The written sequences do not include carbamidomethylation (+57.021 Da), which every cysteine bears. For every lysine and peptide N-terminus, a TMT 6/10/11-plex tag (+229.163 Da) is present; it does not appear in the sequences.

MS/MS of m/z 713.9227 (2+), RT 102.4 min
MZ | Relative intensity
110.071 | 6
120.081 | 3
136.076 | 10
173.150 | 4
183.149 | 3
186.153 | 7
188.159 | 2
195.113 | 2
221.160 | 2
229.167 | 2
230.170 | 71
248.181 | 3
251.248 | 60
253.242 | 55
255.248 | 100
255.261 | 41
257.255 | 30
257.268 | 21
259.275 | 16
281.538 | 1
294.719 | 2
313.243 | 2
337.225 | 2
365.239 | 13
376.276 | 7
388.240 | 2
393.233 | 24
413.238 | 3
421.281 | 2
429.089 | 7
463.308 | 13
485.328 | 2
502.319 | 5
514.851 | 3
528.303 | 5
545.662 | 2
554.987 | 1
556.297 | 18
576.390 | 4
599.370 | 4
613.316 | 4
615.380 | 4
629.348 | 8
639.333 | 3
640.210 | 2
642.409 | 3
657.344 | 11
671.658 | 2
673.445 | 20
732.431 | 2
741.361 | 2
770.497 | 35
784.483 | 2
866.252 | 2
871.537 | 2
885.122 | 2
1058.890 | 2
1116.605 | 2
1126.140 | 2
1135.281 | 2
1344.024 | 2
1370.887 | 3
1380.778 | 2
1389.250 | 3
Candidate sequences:
- YYTPPLSK	near certain, 99%
Modifications: only the fixed ones | Chemical formula: C63[13C]8H109N11[15N]2O17 | Error: +2.5 ppm | Explained intensity: 36% | Precursor neutral mass: 1425.831 Da
Assigned peaks:
230.170 cleaved tag
770.497 y5
393.233 b1
673.445 y4
556.297 b2
365.239 a1
463.308 y2
657.344 b3
136.076 Imm-Y
629.348 a3
376.276 y1
528.303 a2
576.390 y3
639.333 b3-H2O
871.537 y6
337.225 y4++

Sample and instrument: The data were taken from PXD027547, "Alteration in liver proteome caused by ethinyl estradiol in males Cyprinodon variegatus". The sample originates from Cyprinodon variegatus. Sample details: run type: fraction series; material: liver; sex: male; TMT mix: 5 ethinyl estradiol 100 ng/L pools and 5 solvent control (DMSO) pools; time: 7 days exposure. Cleaved with trypsin. Instrument | LTQ Orbitrap Elite.